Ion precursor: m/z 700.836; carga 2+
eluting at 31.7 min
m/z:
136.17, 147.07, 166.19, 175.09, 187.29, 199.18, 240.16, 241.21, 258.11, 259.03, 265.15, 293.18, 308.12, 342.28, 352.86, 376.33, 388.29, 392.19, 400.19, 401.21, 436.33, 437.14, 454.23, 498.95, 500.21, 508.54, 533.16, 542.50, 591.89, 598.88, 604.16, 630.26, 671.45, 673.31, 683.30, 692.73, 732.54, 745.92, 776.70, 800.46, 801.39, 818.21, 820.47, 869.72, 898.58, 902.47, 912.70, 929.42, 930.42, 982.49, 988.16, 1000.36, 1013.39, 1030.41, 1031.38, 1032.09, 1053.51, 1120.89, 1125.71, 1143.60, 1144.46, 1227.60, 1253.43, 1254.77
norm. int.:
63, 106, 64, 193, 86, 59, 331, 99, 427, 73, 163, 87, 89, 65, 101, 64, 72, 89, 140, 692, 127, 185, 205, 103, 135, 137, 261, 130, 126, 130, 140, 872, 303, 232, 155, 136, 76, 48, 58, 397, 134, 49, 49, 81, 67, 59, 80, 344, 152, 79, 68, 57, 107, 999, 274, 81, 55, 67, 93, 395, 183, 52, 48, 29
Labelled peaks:
* 175.09 = y1
* 401.21 = y3
* 500.21 = y4
* 671.45 = y6
* 800.46 = y7
* 929.42 = y8
* 1030.41 = y9
* 1143.60 = y10
* 258.11 = b2
* 1000.36 = b9
* 1013.39 = y9-NH3
* 240.16 = b2-H2O
* 454.23 = b4-H2O
* 982.49 = b9-H2O
* 801.39 = y7 iso1
* 930.42 = y8 iso1
* 1031.38 = y9 iso1
* 1144.46 = y10 iso1
Proposed peptide: EQITEEGNVPER, near certain, 99%
Modified residues: none
Formula: C57H93N17O24
Backbone bonds with an ion: 8 of 11
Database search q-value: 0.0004
Source protein: Solute carrier family 35 member F6 (slc35f6, Q6DGU7)
Residues: 351-362

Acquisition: Species sampled: Danio rerio. Recorded for this sample: material: extracellular vesicles. The peptides come from proteins digested with trypsin. Measured on LTQ Orbitrap (HCD). MS2 resolution: low (0.5 m/z tolerance).